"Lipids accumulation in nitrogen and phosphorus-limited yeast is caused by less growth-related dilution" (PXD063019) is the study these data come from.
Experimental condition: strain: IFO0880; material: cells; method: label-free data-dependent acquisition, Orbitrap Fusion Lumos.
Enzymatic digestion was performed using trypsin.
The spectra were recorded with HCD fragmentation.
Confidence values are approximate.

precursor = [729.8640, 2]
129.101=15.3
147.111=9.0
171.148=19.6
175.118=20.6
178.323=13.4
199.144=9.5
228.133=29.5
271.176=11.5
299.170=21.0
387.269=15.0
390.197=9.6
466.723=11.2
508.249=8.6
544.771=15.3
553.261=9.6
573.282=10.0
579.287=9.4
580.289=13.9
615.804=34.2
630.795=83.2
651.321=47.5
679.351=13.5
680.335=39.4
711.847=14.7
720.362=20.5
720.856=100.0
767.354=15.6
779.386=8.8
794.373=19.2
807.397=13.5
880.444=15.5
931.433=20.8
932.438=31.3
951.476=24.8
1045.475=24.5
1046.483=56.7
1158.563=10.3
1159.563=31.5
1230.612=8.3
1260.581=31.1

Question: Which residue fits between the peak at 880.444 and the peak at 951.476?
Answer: It works out to 71.032, which fits alanine (A) (residue mass 71.037).

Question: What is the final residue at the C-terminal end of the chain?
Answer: Lysine, written K.

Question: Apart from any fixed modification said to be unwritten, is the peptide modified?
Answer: No modification to report.

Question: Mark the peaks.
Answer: 720.856 is prec-H2O++, 630.795 is y11++, 680.335 is y12++, 1260.581 is y11, 951.476 is y8, 171.148 is a2, 767.354 is y6, 880.444 is y7, 129.101 is y1-H2O, 544.771 is y9++, 807.397 is b8, 573.282 is y10++, 553.261 is y4, 390.197 is y3, 199.144 is b2, 579.287 is b6, 147.111 is y1, 508.249 is b5

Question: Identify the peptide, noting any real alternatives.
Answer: VVDGHAIDVYNEK, 0.99

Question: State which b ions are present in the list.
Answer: b2, b5, b6 and b8.

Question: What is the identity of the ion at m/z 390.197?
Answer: m/z 390.197, ion y3, the last 3 residues (NEK), charge 1+.